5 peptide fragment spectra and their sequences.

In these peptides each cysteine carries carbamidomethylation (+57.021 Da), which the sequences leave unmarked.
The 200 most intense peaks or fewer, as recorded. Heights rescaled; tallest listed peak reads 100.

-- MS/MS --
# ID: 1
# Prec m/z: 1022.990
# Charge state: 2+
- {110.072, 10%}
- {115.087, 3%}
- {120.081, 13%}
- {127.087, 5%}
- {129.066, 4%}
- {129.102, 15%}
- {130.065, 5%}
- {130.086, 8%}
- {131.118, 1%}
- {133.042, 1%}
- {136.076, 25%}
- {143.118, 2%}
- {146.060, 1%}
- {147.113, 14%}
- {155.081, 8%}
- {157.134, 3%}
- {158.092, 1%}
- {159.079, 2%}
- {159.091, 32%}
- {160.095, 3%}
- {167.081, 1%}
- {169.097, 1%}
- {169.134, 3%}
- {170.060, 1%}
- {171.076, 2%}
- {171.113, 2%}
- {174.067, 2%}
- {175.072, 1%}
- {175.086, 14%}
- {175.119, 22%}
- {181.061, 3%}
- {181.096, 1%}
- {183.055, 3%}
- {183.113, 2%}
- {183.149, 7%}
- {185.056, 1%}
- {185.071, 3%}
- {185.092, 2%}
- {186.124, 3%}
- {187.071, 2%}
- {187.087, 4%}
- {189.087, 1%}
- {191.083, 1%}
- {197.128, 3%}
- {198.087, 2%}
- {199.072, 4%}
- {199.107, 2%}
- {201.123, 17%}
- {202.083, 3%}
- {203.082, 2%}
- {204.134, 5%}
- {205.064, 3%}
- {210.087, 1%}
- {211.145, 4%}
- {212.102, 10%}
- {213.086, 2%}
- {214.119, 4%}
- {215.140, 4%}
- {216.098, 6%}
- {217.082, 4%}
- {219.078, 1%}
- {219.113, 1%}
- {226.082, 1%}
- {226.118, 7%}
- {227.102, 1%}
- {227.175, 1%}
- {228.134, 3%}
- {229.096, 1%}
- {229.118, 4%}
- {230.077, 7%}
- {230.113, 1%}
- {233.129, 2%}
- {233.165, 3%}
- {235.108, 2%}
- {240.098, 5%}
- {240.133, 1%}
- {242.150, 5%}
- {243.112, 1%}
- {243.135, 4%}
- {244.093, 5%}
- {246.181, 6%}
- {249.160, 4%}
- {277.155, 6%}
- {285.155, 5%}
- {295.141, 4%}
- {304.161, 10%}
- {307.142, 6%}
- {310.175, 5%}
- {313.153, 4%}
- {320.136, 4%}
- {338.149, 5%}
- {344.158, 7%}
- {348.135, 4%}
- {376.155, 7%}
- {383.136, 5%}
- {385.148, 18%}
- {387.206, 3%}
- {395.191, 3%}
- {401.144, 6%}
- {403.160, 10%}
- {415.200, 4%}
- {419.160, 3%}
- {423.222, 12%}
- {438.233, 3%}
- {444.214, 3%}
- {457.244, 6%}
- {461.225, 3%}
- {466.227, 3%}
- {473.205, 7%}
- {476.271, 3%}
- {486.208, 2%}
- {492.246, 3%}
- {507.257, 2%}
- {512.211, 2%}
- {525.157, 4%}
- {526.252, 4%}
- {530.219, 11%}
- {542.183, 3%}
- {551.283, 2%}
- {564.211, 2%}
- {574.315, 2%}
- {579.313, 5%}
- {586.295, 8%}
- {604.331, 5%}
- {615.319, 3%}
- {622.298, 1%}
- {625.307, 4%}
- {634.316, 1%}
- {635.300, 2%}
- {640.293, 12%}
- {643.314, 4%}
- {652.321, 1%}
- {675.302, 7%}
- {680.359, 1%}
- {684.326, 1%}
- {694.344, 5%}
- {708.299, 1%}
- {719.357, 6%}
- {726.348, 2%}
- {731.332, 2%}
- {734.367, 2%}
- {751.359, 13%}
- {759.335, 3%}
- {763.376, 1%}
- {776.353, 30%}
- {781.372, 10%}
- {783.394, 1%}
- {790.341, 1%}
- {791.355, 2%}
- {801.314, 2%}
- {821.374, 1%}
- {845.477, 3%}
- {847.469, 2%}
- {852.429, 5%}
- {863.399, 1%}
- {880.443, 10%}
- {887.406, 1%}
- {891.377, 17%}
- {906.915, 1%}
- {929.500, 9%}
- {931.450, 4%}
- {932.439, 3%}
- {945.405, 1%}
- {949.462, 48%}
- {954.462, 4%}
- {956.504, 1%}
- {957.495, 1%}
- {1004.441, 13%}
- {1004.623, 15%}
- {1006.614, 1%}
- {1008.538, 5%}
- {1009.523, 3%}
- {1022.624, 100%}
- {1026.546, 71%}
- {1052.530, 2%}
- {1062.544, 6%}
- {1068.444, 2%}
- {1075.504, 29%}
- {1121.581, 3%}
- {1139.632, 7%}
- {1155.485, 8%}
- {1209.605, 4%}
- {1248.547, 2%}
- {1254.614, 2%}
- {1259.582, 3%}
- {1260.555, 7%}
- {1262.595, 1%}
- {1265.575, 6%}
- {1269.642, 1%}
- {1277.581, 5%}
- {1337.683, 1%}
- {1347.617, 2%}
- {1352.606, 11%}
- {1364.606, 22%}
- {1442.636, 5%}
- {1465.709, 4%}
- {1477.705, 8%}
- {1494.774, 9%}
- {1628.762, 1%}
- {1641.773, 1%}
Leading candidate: DNNSGAYLFIPTGPATDYK as its M+1 isotope
Conf.: very strong
Lower-ranked matches: none close
Molecular formula: C92H134N22O31
Fragment assignments:
120.081,imm. F
129.102,y(1)-H2O
130.086,y(1)-NH3
136.076,imm. Y
147.113,y(1)
202.083,a(2)
230.077,b(2)
310.175,y(2)
466.227,y(9)-H2O^2+
526.252,y(4)
542.183,b(6)-NH3
694.344,y(6)
734.367,y(13)-H2O^2+
751.359,y(7)
931.450,y(9)-H2O
932.439,y(9)-NH3
949.462,y(9)
1062.544,y(10)
1209.605,y(11)

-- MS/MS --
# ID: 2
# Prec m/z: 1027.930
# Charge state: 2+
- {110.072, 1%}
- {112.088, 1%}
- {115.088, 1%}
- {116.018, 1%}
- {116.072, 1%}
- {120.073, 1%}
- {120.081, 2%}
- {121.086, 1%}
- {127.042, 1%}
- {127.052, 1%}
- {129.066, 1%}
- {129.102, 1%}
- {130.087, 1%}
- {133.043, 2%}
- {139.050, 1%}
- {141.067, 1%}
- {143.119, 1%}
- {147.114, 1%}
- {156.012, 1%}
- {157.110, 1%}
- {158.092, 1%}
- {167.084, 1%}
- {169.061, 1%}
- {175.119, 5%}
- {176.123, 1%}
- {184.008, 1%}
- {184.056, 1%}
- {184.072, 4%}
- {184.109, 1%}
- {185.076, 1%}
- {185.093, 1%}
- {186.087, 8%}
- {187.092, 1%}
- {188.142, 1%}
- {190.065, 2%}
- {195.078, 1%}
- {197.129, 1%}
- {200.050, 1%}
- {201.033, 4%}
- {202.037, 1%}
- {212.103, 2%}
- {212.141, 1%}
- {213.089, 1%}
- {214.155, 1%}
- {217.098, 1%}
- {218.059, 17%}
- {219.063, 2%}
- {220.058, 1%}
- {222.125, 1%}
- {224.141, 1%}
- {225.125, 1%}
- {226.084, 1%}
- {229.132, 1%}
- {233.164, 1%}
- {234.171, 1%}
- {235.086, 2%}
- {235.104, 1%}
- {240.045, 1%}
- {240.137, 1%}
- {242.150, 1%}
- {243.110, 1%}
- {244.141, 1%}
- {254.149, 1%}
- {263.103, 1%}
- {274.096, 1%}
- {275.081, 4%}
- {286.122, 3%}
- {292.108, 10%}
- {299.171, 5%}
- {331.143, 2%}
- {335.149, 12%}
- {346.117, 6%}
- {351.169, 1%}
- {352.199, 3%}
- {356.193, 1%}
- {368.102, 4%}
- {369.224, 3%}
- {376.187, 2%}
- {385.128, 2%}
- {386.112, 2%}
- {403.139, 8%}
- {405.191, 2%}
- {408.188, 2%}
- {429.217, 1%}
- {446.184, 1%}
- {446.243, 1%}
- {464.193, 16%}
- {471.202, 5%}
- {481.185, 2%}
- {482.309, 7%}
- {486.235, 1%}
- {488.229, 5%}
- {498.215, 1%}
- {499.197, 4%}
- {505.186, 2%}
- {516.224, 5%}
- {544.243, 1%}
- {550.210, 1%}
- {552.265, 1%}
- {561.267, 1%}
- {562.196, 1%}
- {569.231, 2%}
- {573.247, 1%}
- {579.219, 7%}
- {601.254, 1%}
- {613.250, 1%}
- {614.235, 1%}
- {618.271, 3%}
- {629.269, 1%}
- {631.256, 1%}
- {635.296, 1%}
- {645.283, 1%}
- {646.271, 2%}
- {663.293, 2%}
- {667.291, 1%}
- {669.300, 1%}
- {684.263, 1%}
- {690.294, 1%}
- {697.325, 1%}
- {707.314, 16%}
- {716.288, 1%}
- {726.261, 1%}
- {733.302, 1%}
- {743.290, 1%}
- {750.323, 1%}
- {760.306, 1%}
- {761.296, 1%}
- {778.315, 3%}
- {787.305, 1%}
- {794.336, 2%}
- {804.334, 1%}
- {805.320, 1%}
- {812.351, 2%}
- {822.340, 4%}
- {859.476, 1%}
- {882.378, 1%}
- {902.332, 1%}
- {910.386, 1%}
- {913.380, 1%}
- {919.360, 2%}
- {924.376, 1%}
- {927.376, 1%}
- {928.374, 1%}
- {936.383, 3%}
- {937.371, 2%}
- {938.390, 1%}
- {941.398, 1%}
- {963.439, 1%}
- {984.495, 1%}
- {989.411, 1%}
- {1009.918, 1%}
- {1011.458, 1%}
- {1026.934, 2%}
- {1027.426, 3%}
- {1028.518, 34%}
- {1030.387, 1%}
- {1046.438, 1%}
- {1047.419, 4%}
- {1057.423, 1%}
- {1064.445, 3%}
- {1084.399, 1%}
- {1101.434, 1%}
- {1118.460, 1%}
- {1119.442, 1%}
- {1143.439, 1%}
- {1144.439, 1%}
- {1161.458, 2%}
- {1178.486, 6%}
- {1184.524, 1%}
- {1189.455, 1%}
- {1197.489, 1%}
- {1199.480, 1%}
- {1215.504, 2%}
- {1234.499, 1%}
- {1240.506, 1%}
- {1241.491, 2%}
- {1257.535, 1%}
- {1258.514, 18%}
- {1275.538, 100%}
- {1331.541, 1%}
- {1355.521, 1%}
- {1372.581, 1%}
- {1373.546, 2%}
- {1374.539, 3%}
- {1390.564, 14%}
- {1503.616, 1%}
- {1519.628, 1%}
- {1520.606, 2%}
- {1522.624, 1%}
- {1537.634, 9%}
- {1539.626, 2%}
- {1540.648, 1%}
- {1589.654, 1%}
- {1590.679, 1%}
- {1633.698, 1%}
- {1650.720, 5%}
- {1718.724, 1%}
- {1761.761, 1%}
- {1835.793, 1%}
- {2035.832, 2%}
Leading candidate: GCGQLFDPNQNDKDECR as its M+2 isotope
Conf.: very strong
Lower-ranked matches: none close
Molecular formula: C81H125N27O32S2
Fragment assignments:
112.088,imm. R-NH3
120.081,imm. F
121.086,imm. F iso1
133.043,imm. C(cam)
157.110,y(1)-H2O
158.092,y(1)-NH3
175.119,y(1)
176.123,y(1) iso1
184.109,internal PN-CO
185.093,internal DP-CO
186.087,internal GQ
187.092,internal GQ iso1
190.065,a(2)
200.050,b(2)-H2O
212.103,internal PN
213.089,internal DP
214.155,internal QL-CO
218.059,b(2)
219.063,b(2) iso1
242.150,internal QL
243.110,internal NQ
263.103,internal FD
275.081,b(3)
299.171,internal GQL
335.149,y(2)
346.117,internal CGQ
376.187,internal LFD
385.128,b(4)-H2O
386.112,b(4)-NH3
403.139,b(4)
446.184,y(3)-H2O
446.243,internal GQLF
464.193,y(3)
486.235,internal QNDK
488.229,a(5)
498.215,b(5)-H2O
499.197,b(5)-NH3
516.224,b(5)
562.196,y(4)-NH3
569.231,internal PNQND
579.219,y(4)
629.269,y(10)-H2O^2+
635.296,a(6)
645.283,b(6)-H2O
646.271,b(6)-NH3
663.293,b(6)
690.294,y(5)-NH3
697.325,internal PNQNDK
707.314,y(5)
750.323,a(7)
760.306,b(7)-H2O
761.296,b(7)-NH3
778.315,b(7)
804.334,y(6)-H2O
805.320,y(6)-NH3
822.340,y(6)
919.360,y(7)-NH3
936.383,y(7)
989.411,b(9)
1026.934,parent^2+
1046.438,y(8)-H2O
1047.419,y(8)-NH3
1064.445,y(8)
1161.458,y(9)-NH3
1178.486,y(9)
1257.535,y(10)-H2O
1258.514,y(10)-NH3
1275.538,y(10)
1373.546,y(11)-NH3
1374.539,y(11)-NH3 iso1
1390.564,y(11)
1519.628,y(12)-H2O
1520.606,y(12)-NH3
1537.634,y(12)
1589.654,b(14)
1633.698,y(13)-NH3
1650.720,y(13)
1761.761,y(14)-NH3
1835.793,y(15)

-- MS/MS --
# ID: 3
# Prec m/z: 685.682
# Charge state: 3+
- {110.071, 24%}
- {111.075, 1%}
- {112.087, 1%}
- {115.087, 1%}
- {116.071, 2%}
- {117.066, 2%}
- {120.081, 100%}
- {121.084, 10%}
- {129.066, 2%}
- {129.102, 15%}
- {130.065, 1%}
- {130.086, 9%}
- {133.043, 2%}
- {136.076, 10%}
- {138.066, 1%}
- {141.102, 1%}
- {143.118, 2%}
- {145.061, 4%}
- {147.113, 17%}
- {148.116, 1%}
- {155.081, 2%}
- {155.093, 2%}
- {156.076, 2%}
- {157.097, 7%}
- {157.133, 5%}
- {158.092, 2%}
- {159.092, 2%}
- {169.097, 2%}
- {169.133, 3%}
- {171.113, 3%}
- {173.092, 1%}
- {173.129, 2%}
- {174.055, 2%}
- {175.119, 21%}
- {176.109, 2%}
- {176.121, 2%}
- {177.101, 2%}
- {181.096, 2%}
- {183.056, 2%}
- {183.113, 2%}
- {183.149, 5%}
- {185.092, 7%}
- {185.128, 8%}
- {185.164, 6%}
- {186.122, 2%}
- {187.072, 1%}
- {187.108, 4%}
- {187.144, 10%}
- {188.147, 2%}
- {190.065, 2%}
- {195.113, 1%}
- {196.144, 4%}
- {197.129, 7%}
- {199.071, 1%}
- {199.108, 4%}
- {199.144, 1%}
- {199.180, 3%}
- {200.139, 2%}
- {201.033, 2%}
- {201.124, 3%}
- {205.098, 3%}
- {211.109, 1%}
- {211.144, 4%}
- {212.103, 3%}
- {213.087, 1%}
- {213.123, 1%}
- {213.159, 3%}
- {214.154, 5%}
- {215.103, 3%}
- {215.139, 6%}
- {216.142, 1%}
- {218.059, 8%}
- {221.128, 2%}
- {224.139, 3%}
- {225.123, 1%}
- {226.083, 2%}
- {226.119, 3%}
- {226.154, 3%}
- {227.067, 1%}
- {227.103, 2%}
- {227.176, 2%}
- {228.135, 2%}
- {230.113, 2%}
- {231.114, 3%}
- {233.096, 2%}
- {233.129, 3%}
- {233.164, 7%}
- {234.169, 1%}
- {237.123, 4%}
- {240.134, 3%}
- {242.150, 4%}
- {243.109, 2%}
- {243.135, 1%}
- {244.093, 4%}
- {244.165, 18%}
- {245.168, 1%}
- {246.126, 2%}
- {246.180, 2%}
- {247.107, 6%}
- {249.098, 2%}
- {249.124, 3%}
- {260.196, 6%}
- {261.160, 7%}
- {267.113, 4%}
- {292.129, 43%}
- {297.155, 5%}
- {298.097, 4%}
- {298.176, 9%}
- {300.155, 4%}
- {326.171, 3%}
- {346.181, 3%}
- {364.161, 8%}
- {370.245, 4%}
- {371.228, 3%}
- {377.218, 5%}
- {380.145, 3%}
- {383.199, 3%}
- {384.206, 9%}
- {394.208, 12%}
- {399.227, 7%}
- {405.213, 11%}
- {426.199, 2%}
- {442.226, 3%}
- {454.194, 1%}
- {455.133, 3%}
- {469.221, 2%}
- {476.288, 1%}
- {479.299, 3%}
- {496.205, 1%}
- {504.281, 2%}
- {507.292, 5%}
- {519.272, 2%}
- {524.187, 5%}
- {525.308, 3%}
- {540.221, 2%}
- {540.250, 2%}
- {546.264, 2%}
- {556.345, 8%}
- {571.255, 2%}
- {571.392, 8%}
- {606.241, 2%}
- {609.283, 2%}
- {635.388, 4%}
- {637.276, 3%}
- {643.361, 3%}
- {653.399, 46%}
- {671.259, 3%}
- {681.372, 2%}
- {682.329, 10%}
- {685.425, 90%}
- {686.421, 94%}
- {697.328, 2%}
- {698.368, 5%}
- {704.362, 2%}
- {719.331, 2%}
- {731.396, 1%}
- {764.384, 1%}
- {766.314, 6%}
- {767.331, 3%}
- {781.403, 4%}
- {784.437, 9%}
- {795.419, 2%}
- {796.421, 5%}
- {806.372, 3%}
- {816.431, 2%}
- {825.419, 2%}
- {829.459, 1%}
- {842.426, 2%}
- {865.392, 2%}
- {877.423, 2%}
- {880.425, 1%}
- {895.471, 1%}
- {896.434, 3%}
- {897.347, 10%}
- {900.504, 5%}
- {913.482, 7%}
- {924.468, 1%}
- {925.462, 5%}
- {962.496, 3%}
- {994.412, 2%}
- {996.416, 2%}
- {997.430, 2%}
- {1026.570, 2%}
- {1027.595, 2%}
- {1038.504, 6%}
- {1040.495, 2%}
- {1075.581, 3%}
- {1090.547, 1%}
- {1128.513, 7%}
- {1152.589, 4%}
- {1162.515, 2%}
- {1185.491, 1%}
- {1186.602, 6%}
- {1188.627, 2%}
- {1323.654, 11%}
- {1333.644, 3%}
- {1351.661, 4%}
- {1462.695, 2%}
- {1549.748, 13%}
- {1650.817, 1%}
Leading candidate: SGFLVPEHCIEMPPAQIK as its M+2 isotope
Conf.: very strong
Lower-ranked matches: none close
Molecular formula: C92H145N23O26S2
Fragment assignments:
110.071,imm. H
111.075,imm. H iso1
117.066,a(2)
120.081,imm. F
121.084,imm. F iso1
129.102,y(1)-H2O
130.086,y(1)-NH3
133.043,imm. C(cam)
141.102,internal PA-CO
145.061,b(2)
147.113,y(1)
148.116,y(1) iso1
169.097,internal PA
169.133,internal VP-CO
177.101,internal GF-CO
185.164,internal LV-CO
195.113,internal PP
197.129,internal VP
199.108,internal PE-CO
205.098,internal GF
213.159,internal LV
214.154,internal QI-CO
215.139,internal IE-CO
216.142,internal IE-CO iso1
225.123,internal IE-H2O
227.103,internal PE
233.164,internal FL-CO
234.169,internal FL-CO iso1
242.150,internal QI
243.135,internal IE
260.196,y(2)
261.160,internal FL
292.129,b(3)
297.155,internal PAQ
298.097,internal HC
326.171,internal VPE
364.161,internal PEH
370.245,y(3)-H2O
371.228,y(3)-NH3
377.218,a(4)
384.206,y(7)-NH3^2+
394.208,internal PPAQ
405.213,b(4)
476.288,a(5)
504.281,b(5)
507.292,internal PPAQI
540.221,internal EHCI
556.345,y(5)
637.276,internal PEHCI
653.399,y(6)
766.314,internal PEHCIE
784.437,y(7)
895.471,y(8)-H2O
913.482,y(8)
1026.570,y(9)
1186.602,y(10)
1323.654,y(11)
1549.748,y(13)

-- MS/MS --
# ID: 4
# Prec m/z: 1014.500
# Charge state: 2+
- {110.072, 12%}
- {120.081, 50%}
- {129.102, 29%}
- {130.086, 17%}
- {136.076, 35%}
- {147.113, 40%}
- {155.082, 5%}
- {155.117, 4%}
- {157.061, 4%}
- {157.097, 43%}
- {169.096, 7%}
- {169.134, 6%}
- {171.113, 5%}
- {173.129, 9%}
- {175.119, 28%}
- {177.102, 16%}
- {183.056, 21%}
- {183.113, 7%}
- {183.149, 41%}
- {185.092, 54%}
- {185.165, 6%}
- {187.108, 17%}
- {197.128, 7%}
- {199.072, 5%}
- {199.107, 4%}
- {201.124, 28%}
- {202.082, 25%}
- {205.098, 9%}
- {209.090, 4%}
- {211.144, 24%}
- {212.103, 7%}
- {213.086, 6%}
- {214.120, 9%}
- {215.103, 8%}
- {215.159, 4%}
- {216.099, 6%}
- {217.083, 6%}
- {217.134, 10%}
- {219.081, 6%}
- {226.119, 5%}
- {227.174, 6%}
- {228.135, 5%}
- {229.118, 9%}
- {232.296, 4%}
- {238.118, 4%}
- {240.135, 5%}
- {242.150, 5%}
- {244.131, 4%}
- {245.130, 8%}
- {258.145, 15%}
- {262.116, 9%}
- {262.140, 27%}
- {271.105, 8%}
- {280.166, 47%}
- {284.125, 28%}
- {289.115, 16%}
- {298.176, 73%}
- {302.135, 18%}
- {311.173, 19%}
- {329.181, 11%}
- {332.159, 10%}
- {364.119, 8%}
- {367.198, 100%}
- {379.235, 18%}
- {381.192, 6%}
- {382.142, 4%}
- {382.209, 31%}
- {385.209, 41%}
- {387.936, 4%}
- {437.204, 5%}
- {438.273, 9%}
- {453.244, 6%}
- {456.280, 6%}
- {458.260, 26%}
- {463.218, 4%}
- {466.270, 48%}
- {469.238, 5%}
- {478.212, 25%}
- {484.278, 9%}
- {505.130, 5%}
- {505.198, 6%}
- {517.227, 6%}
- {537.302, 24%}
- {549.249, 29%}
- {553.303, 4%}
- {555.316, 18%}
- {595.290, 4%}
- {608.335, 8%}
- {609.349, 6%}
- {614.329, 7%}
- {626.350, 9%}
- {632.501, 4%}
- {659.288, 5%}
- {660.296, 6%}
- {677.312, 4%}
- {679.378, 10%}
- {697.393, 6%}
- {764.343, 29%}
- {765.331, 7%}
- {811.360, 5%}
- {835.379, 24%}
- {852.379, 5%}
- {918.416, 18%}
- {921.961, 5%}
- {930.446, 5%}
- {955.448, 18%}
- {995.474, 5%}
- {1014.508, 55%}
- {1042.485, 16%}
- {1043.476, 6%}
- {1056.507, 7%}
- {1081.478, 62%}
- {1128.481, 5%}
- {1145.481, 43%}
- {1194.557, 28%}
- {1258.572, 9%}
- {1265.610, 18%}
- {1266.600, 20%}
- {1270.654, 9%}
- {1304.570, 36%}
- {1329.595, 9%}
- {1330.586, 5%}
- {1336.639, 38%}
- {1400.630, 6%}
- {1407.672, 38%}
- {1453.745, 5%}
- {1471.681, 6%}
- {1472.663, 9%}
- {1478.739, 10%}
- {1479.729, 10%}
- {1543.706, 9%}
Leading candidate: SPISVAAAAIYM[Oxidation]ASQASEDK as its M+2 isotope
Conf.: very strong
Lower-ranked matches: none close
Molecular formula: C86H140N22O32S
Fragment assignments:
129.102,y(1)-H2O
130.086,y(1)-NH3
136.076,imm. Y
147.113,y(1)
157.097,a(2)
169.096,internal SV-H2O
171.113,internal VA
173.129,internal IS-CO
183.113,internal IS-H2O
183.149,internal PI-CO
185.092,b(2)
187.108,internal SV
199.072,internal SE-H2O
201.124,internal IS
211.144,internal PI
214.120,internal AAA
216.099,internal SQ
217.083,internal SE
219.081,internal M[Oxidation]A
240.135,internal SVA-H2O
242.150,internal VAA
244.131,y(2)-H2O
258.145,internal SVA
262.140,y(2)
280.166,b(3)-H2O
298.176,b(3)
329.181,internal SVAA
367.198,b(4)-H2O
382.142,internal YM[Oxidation]A
385.209,b(4)
456.280,a(5)
466.270,b(5)-H2O
478.212,y(4)
484.278,b(5)
537.302,b(6)-H2O
549.249,y(5)
555.316,b(6)
608.335,b(7)-H2O
626.350,b(7)
659.288,y(6)-H2O
660.296,y(6)-NH3
677.312,y(6)
679.378,b(8)-H2O
697.393,b(8)
764.343,y(7)
835.379,y(8)
918.416,y(9)-CH4SO
1081.478,y(10)-CH4SO
1145.481,y(10)
1194.557,y(11)-CH4SO
1258.572,y(11)
1329.595,y(12)
1336.639,y(13)-CH4SO
1400.630,y(13)
1407.672,y(14)-CH4SO
1471.681,y(14)

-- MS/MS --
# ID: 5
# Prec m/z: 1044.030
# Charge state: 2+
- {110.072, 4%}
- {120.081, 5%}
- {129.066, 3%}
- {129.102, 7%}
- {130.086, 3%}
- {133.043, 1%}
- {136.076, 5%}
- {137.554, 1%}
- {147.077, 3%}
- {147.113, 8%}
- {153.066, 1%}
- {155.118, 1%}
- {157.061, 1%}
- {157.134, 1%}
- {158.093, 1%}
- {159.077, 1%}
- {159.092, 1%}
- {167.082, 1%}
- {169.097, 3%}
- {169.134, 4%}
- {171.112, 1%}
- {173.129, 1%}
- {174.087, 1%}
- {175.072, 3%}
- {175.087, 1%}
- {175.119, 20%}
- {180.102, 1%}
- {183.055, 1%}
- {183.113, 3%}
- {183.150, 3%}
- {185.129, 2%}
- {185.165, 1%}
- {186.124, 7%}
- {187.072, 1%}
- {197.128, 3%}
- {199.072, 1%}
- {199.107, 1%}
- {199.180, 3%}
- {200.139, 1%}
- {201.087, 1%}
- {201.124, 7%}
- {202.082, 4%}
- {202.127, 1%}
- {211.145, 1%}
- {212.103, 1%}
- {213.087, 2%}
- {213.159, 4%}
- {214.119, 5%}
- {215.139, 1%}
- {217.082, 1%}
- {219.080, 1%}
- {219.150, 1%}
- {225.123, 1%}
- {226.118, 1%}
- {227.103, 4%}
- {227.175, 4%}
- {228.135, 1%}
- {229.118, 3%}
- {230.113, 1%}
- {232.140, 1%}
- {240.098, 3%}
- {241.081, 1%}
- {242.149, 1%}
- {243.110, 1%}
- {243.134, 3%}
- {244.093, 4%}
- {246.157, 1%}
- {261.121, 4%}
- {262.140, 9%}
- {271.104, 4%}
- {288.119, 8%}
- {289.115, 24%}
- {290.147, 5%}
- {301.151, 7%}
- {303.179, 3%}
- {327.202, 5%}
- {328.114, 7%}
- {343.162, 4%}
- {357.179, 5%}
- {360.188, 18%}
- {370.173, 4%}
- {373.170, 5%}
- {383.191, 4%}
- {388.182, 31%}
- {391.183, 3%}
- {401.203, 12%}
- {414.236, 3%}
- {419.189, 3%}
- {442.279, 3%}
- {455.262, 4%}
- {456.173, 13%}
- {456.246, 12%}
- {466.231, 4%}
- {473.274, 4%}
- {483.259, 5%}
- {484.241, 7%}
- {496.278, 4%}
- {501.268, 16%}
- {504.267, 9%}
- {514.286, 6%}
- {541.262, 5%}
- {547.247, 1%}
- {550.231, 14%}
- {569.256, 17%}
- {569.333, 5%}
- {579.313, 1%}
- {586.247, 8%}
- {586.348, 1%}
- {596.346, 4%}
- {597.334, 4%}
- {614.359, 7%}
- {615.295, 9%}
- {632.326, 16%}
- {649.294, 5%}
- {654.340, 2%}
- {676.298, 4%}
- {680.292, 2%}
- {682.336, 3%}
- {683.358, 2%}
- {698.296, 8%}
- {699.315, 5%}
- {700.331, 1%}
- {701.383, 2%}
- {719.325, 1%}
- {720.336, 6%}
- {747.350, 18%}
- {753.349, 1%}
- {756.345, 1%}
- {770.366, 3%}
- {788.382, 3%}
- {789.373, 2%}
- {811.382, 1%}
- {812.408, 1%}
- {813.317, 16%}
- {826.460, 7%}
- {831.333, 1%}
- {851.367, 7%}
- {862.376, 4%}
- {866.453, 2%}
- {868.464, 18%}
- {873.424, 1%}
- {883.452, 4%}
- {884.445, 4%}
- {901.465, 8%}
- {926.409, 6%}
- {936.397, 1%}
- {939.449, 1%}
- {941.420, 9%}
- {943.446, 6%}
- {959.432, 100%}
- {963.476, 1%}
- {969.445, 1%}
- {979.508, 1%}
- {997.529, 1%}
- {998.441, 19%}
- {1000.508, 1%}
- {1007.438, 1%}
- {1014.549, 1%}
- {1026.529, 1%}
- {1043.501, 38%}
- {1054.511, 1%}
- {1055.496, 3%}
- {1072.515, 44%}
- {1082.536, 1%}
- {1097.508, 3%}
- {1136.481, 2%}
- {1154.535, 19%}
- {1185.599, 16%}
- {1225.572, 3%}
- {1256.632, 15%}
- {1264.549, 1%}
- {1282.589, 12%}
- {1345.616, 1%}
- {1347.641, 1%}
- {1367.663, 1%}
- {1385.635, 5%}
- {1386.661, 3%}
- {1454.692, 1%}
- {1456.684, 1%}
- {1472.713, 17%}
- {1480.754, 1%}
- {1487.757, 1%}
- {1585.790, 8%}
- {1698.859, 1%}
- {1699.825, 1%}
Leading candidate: SSNVLLSEAILPDDQLEDK as its M+1 isotope
Conf.: very strong
Lower-ranked matches: none close
Molecular formula: C89H148N22O35
Fragment assignments:
129.102,y(1)-H2O
130.086,y(1)-NH3
147.077,a(2)
147.113,y(1)
157.061,b(2)-H2O
157.134,internal AI-CO
173.129,internal LS-CO
174.087,internal SN-CO
175.072,b(2)
183.113,internal LS-H2O
183.150,internal LP-CO
185.129,internal AI
185.165,internal VL-CO
186.124,internal NV-CO
199.072,internal SE-H2O
199.180,internal LL-CO
201.087,internal EA
201.124,internal LS
202.082,internal SN
202.127,internal LS iso1
211.145,internal LP
213.087,internal PD
213.159,internal VL
214.119,internal NV
215.139,internal LE-CO
217.082,internal SE
225.123,internal LE-H2O
227.175,internal LL
242.149,internal QL
243.134,internal LE
244.093,internal DQ
261.121,a(3)
262.140,y(2)
271.104,b(3)-H2O
288.119,internal SEA
289.115,b(3)
301.151,internal SNV
327.202,internal NVL
328.114,internal PDD
357.179,internal DQL
360.188,a(4)
370.173,b(4)-H2O
373.170,y(3)-H2O
388.182,b(4)
391.183,y(3)
401.203,internal LSEA
414.236,internal SNVL
456.173,internal PDDQ
473.274,a(5)
483.259,b(5)-H2O
484.241,b(5)-NH3
501.268,b(5)
504.267,y(4)
569.256,internal PDDQL
596.346,b(6)-H2O
615.295,y(5)-NH3
632.326,y(5)
698.296,internal PDDQLE
701.383,b(7)
747.350,y(6)
812.408,b(8)-H2O
862.376,y(7)
883.452,b(9)-H2O
901.465,b(9)
941.420,y(8)-H2O
959.432,y(8)
997.529,b(10)-NH3
1014.549,b(10)
1054.511,y(9)-H2O
1055.496,y(9)-NH3
1072.515,y(9)
1185.599,y(10)
1256.632,y(11)
1367.663,y(12)-H2O
1454.692,y(13)-H2O
1472.713,y(13)
1585.790,y(14)

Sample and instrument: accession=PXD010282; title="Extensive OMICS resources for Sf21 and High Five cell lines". The study covers Spodoptera frugiperda and Trichoplusia ni. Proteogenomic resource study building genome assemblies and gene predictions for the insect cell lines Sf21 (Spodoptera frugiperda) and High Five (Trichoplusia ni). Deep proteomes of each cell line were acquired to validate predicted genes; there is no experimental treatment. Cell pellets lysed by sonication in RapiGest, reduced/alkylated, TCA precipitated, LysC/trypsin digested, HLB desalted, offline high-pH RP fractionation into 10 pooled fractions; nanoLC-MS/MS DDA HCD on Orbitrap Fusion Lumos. Proteins were subjected to digestion with trypsin. The peak lists were processed by MaxQuant, which moves fragments of known charge to their 1+ m/z.